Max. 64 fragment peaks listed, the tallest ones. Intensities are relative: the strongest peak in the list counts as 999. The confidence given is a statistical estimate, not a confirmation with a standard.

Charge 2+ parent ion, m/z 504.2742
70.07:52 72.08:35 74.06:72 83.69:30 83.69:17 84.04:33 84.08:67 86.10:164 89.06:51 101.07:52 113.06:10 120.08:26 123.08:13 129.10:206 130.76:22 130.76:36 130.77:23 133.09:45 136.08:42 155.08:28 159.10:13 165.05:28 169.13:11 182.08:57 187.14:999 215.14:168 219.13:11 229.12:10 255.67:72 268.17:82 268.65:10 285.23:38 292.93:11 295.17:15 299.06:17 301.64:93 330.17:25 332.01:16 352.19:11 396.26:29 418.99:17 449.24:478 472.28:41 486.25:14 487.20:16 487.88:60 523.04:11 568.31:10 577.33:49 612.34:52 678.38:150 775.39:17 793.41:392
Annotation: y1 +Y (182.08), y2 +L (295.17), y3 +G (352.19), y4 +P (449.24), y5 +K (577.33), y6 +T (678.38), y7 +D (793.41), b2 +TL (215.14), b3 +D (330.17), y7-H2O (775.39), a1 (74.06), a2 (187.14), int. PG (155.08), int. LD (229.12), int. PGL (268.17), int. KPGL (396.26), immonium P (70.07), immonium K-NH3 (84.08), immonium L/I (86.10), immonium Y (136.08)
Peptide: TLDTKPGLY
Probability: 99%
Other contenders: none close
Modifications: none
Elemental formula: C46H74N10O15
Calculated monoisotopic mass: 1006.5335 Da
Bond coverage: 7 of 8
Species: Homo sapiens
Precursor neutral mass: 1006.534 Da
Residues the ladder does not order: T1-L2

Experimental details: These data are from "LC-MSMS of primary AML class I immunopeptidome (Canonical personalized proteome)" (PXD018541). Material from Homo sapiens was analysed. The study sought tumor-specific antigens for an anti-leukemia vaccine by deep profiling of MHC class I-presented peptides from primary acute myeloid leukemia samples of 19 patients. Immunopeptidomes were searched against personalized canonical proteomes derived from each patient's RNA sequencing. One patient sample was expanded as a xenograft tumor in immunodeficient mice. Sample conditions: material: leukemic blasts; clinical group: acute myeloid leukemia; extract: MHC class I peptides. No protease digestion was performed before the peptides were measured. Recorded on Q Exactive HF.